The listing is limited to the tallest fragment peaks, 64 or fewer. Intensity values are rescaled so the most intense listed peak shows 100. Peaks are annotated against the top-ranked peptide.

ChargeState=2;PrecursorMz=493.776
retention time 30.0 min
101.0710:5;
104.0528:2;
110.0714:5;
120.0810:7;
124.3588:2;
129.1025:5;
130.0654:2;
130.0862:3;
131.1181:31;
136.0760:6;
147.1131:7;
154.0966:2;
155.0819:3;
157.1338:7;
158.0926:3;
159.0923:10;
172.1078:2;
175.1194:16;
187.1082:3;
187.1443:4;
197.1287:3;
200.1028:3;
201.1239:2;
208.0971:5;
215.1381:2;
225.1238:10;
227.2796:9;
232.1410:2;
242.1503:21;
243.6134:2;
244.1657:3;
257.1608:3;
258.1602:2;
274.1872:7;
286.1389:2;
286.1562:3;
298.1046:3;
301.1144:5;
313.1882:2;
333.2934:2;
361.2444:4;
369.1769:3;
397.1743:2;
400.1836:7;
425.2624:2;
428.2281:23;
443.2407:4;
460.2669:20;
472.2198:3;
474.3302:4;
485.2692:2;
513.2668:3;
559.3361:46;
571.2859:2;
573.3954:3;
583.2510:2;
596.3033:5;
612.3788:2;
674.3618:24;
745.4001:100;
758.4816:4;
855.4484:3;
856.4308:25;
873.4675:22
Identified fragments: 175.1194 (y1); 274.1872 (y2); 460.2669 (y3); 559.3361 (y4); 674.3618 (y5); 745.4001 (y6); 873.4675 (y7); 242.1503 (b2); 313.1882 (b3); 158.0926 (y1-NH3); 257.1608 (y2-NH3); 443.2407 (y3-NH3); 855.4484 (y7-H2O); 856.4308 (y7-NH3); 428.2281 (y7-H2O++); 225.1238 (b2-NH3); 172.1078 (int(QA-CO)); 200.1028 (int(QA)); 258.1602 (int(VW-CO)); 286.1389 (int(ADV)); 286.1562 (int(VW)); 472.2198 (int(ADVW)); 101.0710 (immonium Q); 159.0923 (immonium W)
Proposed sequence: IQADVWVR, 0.99
PTMs: none
Elemental formula: C45H71N13O12
Calculated mass: 985.5345 Da
Matched intensity: 68%
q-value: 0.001
Measured neutral mass: 985.537 Da
Residues whose order the peaks leave open: none

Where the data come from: Protease: trypsin. For these spectra the fragmentation method was HCD.